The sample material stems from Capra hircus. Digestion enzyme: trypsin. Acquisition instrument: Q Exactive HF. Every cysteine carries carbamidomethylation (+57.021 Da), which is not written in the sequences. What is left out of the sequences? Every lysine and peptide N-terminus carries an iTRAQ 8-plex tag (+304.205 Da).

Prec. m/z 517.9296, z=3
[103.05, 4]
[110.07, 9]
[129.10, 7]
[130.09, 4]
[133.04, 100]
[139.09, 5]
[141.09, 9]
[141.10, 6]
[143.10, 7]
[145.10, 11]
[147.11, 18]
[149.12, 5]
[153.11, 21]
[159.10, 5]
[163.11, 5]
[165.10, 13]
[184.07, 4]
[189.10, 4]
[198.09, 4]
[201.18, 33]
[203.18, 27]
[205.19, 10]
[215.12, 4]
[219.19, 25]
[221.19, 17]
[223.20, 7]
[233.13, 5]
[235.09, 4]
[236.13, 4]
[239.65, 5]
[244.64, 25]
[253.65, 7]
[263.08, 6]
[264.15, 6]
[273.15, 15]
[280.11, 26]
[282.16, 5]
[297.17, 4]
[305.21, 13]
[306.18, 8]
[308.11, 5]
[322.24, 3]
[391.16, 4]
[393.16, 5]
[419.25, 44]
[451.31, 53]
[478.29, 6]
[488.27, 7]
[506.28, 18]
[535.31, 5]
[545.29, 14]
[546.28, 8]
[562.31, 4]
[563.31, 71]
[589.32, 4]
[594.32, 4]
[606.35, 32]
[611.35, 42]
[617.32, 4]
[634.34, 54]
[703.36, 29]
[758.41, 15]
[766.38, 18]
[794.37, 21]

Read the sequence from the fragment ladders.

The precursor has m/z 517.9296 and charge 3+, which gives a neutral mass of 1550.767 Da.

y ions, from the C-terminus, starting at water plus a proton (19.018):
y1 451.31: +432.29 = K(+304.21)
y2 611.35: +160.04 = C(+57.02)
y3 758.41: +147.06 = F
From the last y ion to the intact peptide (MH+): 793.36 = an open gap

We read the b series from the N-terminus, starting from a proton (1.007):
b1 419.25: +418.24 = N with the terminal +304.21
b2 506.28: +87.03 = S
b3 563.31: +57.03 = G
b4 634.34: +71.03 = A
b5 794.37: +160.03 = C(+57.02)
From the final b ion to the whole peptide (MH+ minus water): 739.39 = an open gap

The peptide in the match is NSGACFCK, at 1550.779 Da by calculation.

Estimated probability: 0.99
Marked peaks: C(cam) immonium at 133.04, b3 at 563.31, b4 at 634.34, y1 at 451.31, b1 at 419.25, y2 at 611.35, a4 at 606.35, b5 at 794.37, b2 at 506.28, a5 at 766.38, y3 at 758.41, b3-H2O at 545.29, cleaved tag at 305.21, y2^2+ at 306.18, b3-NH3 at 546.28, b2-H2O at 488.27, a2 at 478.29, a3 at 535.31, b4-NH3 at 617.32, y2-NH3 at 594.32